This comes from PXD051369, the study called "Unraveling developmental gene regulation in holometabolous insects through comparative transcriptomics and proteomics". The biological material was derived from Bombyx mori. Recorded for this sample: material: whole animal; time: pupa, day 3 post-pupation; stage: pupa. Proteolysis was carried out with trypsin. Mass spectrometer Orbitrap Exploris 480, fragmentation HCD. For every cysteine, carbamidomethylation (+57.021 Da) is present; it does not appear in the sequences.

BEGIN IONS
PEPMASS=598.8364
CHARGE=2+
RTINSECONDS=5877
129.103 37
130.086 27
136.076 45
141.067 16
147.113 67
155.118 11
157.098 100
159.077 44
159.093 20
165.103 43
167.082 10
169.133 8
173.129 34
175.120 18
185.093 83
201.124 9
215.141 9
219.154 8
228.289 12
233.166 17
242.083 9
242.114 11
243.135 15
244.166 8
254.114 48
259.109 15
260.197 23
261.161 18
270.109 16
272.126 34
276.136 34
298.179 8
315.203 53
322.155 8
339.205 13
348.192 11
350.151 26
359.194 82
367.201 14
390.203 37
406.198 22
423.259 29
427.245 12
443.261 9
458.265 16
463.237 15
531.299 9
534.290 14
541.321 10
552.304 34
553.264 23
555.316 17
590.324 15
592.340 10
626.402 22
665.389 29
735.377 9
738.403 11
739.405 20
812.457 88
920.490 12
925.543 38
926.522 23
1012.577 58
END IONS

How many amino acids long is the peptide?
Peptide length = 10 residues.

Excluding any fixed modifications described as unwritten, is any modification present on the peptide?
Negative.

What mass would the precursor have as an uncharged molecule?
1195.658 Da, from (m/z − 1.00728) × 2.

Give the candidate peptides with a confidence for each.
SPSIFIEYIK
Est. probability: 90%
Runners-up: nothing close

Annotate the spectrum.
157.098 [a2+], 812.457 [y6+], 185.093 [b2+], 147.113 [y1+], 1012.577 [y8+], 254.114 [b3-H2O+], 136.076 [Imm-Y], 925.543 [y7+], 129.103 [y1-H2O+], 390.203 [int(FIE)], 272.126 [b3+], 173.129 [int(SI-CO)], 552.304 [y4+], 665.389 [y5+], 423.259 [y3+], 130.086 [y1-NH3+], 553.264 [int(FIEY)], 260.197 [y2+], 406.198 [int(IEY)], 261.161 [int(IF)], 233.166 [int(IF-CO)], 555.316 [y9++], 590.324 [prec-NH3++], 243.135 [int(IE)], 367.201 [b4-H2O+], 534.290 [y4-H2O+], 348.192 [int(SIF)], 167.082 [b2-H2O+], 215.141 [int(IE-CO)], 201.124 [int(SI)], 298.179 [int(PSI)]